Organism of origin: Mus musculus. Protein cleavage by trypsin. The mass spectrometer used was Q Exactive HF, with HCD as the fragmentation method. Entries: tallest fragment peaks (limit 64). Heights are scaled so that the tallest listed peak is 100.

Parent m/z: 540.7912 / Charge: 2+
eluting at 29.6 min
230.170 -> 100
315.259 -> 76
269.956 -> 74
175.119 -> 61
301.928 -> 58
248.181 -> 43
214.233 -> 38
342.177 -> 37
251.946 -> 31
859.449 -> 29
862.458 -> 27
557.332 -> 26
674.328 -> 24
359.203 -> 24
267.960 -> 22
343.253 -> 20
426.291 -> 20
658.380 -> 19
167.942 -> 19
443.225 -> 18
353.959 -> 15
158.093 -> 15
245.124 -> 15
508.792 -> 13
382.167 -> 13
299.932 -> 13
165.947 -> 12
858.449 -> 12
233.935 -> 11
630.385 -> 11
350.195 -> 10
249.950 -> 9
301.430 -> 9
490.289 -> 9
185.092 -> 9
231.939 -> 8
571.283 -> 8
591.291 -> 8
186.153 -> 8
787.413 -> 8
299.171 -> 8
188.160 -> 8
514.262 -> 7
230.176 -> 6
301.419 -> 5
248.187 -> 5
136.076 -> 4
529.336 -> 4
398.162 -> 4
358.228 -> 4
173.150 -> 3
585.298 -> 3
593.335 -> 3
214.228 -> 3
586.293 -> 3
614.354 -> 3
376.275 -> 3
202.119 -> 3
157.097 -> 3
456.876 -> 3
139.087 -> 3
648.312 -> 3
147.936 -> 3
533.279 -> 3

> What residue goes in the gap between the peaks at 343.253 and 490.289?
The peaks are 147.036 apart, matching methionine (M) with oxidation with residue mass 147.035.

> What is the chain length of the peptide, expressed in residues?
Its length is 7 residues.

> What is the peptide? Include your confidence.
[+229.1629]-IM[+15.9949]MTPSR
Confidence: probable, 95%

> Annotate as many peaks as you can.
230.170  whole tag
315.259  a1
175.119  y1
342.177  y3-NH3
557.332  b3-CH4SO
674.328  y6-CH4SO
359.203  y3
343.253  b1
426.291  b2-CH4SO
658.380  b4-CH4SO
443.225  y4-NH3
158.093  y1-NH3
245.124  y2-NH3
508.792  precursor-CH4SO++
490.289  b2
591.291  y5
593.335  a3

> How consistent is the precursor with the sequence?
Theoretical m/z 540.7908; mass error +0.8 ppm.

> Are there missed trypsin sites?
Count: 0.

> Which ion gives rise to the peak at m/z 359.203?
For m/z 359.203, the assignment is y3: the last 3 residues (PSR), charge 1+.

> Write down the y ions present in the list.
y1, y3 and y5.